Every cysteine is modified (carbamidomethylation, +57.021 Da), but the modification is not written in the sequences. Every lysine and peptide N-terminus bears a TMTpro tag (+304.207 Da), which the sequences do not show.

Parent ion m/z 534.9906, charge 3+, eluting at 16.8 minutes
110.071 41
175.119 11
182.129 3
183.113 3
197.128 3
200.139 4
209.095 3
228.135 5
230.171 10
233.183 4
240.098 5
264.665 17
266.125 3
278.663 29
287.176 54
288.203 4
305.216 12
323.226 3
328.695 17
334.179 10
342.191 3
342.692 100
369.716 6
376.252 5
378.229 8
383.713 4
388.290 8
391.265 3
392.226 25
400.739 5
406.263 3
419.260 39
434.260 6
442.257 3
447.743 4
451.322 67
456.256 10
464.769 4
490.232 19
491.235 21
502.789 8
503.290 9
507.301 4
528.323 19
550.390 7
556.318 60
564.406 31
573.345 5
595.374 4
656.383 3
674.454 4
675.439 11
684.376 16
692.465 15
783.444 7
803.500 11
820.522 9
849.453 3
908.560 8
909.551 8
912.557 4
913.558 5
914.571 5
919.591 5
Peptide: NHQVQQLK
Estimated probability: 0.99
Alternative assignments: none found
Monoisotopic mass: 1601.9499 Da
Precursor mass error: +0.1 ppm
Share of listed intensity explained: 65%
Protein's organism: Homo sapiens
Neutral mass: 1601.950 Da
Order taken from the database: none
Assigned peaks: y1 at 451.322, y2 at 564.406, y3 at 692.465, y4 at 820.522, y5 at 919.591, b1 at 419.260, b2 at 556.318, b2^2 at 278.663, b3 at 684.376, b3^2 at 342.692, b4 at 783.444, b4^2 at 392.226, b5^2 at 456.256, y3-H2O at 674.454, y3-NH3 at 675.439, y4-NH3 at 803.500, b3-NH3^2 at 334.179, b4-NH3^2 at 383.713, b5-NH3^2 at 447.743, a1 at 391.265, a2 at 528.323, a3 at 656.383, int(QV-CO) at 200.139, int(QV) at 228.135, int(HQ) at 266.125, H immonium at 110.071, tag ion at 305.216

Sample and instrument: The sample was sourced from Homo sapiens. Sample conditions: material: cells. enzyme=trypsin. Ions fragmented via HCD.